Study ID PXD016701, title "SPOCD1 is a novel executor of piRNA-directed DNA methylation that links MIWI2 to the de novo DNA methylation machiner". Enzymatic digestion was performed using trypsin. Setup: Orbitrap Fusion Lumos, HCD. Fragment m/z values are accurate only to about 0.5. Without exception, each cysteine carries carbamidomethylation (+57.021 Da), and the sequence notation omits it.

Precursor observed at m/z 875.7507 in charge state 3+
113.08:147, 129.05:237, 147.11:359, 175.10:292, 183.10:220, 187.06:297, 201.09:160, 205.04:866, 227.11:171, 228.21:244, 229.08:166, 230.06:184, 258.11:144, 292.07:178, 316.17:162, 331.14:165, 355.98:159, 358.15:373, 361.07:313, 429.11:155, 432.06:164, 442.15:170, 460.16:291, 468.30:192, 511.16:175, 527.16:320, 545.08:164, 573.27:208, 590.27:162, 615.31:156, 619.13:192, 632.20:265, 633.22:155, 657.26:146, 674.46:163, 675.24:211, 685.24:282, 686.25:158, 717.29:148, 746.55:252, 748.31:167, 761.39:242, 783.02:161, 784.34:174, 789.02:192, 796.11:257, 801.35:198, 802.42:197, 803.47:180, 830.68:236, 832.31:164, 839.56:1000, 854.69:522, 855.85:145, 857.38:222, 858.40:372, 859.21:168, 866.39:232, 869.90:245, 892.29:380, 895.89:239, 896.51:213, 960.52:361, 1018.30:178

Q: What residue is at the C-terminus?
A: R, that is, arginine.

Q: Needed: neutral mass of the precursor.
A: Neutral mass = 3 × (m/z − 1.00728) = 2624.230 Da.

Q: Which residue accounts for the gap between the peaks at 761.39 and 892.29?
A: Spacing 130.90 -> methionine (M), residue mass 131.04.

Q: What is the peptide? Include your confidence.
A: M(ox)GSSVIDEISVEEVNKMESQLER (99%)

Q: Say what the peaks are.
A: {"y14++": 839.56, "b2+": 205.04, "y7+": 892.29, "b16-H2O++": 858.40, "y16++": 960.52, "b4-H2O+": 361.07, "b2-H2O+": 187.06, "y1+": 175.10, "b5-H2O+": 460.16, "b12++ or y5+": 632.20, "y13++": 796.11, "y12++ or b14++": 746.55, "prec-H2O+++": 869.90, "y6+": 761.39, "y15++": 895.89, "b6-H2O+": 573.27, "y17++": 1018.30, "b3+": 292.07, "y5-NH3+": 615.31}

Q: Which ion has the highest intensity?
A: The peak at m/z 839.56 is assigned to y14++, which represents the last 14 residues (SVEEVNKMESQLER), charge 2+.

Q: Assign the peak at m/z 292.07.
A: m/z 292.07 = b3+; the first 3 residues (MGS), charge 1+.